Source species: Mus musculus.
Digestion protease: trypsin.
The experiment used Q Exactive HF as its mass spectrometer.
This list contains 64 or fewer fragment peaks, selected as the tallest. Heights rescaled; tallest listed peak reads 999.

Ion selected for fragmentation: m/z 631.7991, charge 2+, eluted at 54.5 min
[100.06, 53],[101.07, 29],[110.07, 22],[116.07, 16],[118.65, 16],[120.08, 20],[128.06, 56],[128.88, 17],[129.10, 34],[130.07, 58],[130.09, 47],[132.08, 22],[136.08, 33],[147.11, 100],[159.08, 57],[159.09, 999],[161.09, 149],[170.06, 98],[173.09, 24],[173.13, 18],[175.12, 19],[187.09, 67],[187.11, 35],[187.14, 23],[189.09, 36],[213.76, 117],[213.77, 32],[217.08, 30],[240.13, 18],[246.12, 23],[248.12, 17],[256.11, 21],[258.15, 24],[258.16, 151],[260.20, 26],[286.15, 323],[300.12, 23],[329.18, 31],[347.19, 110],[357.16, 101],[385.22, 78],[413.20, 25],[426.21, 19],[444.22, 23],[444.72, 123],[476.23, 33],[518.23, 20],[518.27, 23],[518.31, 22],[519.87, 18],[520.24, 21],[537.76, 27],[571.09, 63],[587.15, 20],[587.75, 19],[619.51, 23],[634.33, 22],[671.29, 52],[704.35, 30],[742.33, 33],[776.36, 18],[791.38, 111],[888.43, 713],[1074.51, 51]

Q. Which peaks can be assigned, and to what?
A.
y1-H2O: 129.10
y1-NH3: 130.09
y1: 147.11
imm(W): 159.09
a2: 161.09
b2: 189.09
y5-H2O(2+): 286.15
int. PSD: 300.12
y3-H2O: 329.18
y3: 347.19
b3-H2O: 357.16
int. PSDL: 413.20
y8(2+): 444.72
y4: 476.23
y9(2+): 537.76
int. PSDLEE: 671.29
y6: 704.35
y7: 791.38
y8: 888.43
y9: 1074.51

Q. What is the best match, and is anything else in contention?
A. TSWPSDLEEAK
Confidence: confident

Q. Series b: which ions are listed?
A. b2.